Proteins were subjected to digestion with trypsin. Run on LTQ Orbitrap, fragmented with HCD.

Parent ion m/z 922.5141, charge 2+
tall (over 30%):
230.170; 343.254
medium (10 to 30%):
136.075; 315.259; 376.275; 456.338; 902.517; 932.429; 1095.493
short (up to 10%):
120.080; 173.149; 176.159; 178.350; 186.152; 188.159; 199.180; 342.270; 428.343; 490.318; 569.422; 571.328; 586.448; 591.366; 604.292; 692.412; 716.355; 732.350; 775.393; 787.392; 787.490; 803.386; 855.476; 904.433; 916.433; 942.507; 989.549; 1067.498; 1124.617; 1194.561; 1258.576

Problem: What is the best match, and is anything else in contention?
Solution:
1) [+229.1629]-LIIW[+31.9898]DSYTTNK[+229.1629] (confidence 90%)

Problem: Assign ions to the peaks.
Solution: Y immonium = 136.075 | tag ion = 230.170 | a1 = 315.259 | b1 = 343.254 | y1 = 376.275 | a2 = 428.343 | b2 = 456.338 | y2 = 490.318 | b3 = 569.422 | y3 = 591.366 | y4 = 692.412 | b4 = 787.490 | y5 = 855.476 | b5 = 902.517 | y6 = 942.507 | b6 = 989.549 | y8-NH3 = 1258.576

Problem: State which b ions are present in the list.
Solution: b1, b2, b3, b4, b5 and b6.

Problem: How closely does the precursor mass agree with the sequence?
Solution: By calculation the m/z is 922.5139, which means an error of +0.2 ppm.